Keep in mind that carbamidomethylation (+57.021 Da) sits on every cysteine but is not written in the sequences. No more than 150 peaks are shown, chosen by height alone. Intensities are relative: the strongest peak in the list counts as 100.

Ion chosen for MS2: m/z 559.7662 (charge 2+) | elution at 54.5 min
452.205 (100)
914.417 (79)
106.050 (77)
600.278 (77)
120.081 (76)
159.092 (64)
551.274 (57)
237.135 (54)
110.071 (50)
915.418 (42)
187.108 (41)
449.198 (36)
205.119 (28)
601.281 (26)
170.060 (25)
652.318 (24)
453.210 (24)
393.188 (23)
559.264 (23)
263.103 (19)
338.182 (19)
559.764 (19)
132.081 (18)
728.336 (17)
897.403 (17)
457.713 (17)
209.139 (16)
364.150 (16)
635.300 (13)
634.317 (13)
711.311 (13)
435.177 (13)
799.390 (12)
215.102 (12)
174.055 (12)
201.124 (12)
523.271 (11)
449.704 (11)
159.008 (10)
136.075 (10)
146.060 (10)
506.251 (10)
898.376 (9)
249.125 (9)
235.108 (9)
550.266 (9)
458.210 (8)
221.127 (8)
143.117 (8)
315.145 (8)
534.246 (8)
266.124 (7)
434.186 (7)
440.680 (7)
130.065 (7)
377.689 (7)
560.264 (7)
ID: WQHVTFDVS, 99%
PTMs: none
Mass error: -1.3 ppm
Backbone bonds with an ion: 7 of 8
Order not fixed by the main ion series: W1-Q2
What each peak is:
mz,ion
106.050,y1
205.119,y2
315.145,b2
452.205,b3
551.274,b4
652.318,b5
799.390,b6
914.417,b7
457.713,b7++
187.108,y2-H2O
435.177,b3-NH3
534.246,b4-NH3
634.317,b5-H2O
635.300,b5-NH3
559.764,precursor++
201.124,int. VT
209.139,int. HV-CO
215.102,int. DV
221.127,int. TF-CO
235.108,int. FD-CO
237.135,int. HV
249.125,int. TF
263.103,int. FD
266.124,int. QH
338.182,int. HVT
364.150,int. TFD
110.071,imm(H)
120.081,imm(F)
159.092,imm(W)
453.210,b3 M+1
458.210,b7++ M+1
560.264,precursor++ M+1
915.418,b7 M+1

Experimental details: Proteolysis: trypsin. For these measurements the instrument was Orbitrap Fusion Lumos and fragmentation was done by HCD.